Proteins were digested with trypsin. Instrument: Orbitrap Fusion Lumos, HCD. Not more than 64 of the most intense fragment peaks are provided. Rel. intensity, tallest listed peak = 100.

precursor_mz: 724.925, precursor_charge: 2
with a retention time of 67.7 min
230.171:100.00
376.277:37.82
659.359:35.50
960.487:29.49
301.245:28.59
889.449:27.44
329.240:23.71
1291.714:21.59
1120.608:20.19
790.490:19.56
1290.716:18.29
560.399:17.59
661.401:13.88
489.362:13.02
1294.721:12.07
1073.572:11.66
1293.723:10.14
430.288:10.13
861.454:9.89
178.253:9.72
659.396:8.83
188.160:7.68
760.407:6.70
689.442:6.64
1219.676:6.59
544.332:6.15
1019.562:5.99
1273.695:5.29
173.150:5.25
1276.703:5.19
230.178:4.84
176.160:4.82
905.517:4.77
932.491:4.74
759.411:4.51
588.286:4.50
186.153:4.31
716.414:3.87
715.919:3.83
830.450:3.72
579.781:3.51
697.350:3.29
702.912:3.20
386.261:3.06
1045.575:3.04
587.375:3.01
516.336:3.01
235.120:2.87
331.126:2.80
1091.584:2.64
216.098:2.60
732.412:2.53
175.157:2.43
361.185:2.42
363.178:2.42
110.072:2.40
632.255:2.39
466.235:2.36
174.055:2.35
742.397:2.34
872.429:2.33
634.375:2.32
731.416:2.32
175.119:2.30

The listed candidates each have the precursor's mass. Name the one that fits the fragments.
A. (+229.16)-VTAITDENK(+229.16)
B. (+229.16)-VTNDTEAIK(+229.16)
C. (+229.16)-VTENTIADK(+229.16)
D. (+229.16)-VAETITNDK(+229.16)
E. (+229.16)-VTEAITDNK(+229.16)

Answer: B

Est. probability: 0.99
What each peak is:
  230.17 whole tag
  376.28 y1+
  659.36 b4+
  960.49 b7+
  301.25 a1+
  889.45 b6+
  329.24 b1+
  1120.61 y8+
  790.49 y5+
  560.40 y3+
  489.36 y2+
  1073.57 b8+
  430.29 b2+
  861.45 a6+
  760.41 b5+
  689.44 y4+
  544.33 b3+
  1019.56 y7+
  905.52 y6+
  932.49 a7+
  716.41 prec-NH3++
  715.92 prec-H2O++
  1045.58 a8+
  516.34 a3+
  331.13 int(TND)
  216.10 int(TN)
  732.41 a5+
  742.40 b5-H2O+
  872.43 b6-NH3+